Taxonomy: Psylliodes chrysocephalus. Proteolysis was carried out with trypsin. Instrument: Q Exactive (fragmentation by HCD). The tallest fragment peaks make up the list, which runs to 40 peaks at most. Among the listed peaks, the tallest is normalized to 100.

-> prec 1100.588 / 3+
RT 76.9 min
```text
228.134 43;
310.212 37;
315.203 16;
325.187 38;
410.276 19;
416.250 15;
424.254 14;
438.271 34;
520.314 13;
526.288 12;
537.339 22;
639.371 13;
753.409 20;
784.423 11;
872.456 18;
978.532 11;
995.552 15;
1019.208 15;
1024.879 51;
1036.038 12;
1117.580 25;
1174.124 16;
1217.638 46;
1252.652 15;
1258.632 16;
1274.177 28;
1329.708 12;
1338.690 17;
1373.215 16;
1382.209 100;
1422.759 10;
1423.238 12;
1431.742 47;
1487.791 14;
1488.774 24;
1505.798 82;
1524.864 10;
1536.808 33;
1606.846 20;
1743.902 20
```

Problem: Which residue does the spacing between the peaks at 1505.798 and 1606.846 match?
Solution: With a residue mass of 101.048, threonine (T) matches the gap of 101.048.

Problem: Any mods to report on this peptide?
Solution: Modifications to report: none.

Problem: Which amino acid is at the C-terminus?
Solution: Lysine, symbol K.

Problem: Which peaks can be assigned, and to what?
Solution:
315.20: y(3) +PAK
416.25: y(4) +T
995.55: y(9)
1252.65: y(12) +AAD
1505.80: y(15) +PGV
1606.85: y(16) +T
1743.90: y(17) +H
872.46: y(17)++
978.53: y(19)++ +LV
1036.04: y(20)++ +D
1117.58: y(21)++ +Y
1174.12: y(22)++ +L
1217.64: y(23)++ +S
1274.18: y(24)++ +L
1338.69: y(25)++ +E
1382.21: y(26)++ +S
1431.74: y(27)++ +V
1536.81: y(29)++ +PL
1024.88: y(29)+++
228.13: b(2) +IN
325.19: b(3) +P
438.27: b(4) +L
537.34: b(5) +V
753.41: b(7) +SE
1487.79: y(15)-H2O
1488.77: y(15)-NH3
1373.22: y(26)-H2O++
1423.24: y(27)-NH3++
520.31: b(5)-NH3
410.28: a(4)
310.21: PLV internal
424.25: NPLV internal
526.29: PLVSE internal
639.37: PLVSEL internal

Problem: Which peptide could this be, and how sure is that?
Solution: INPLVSELSLYDLVHTPGVAADLSHIETPAK
Assignment confidence: very high, 99%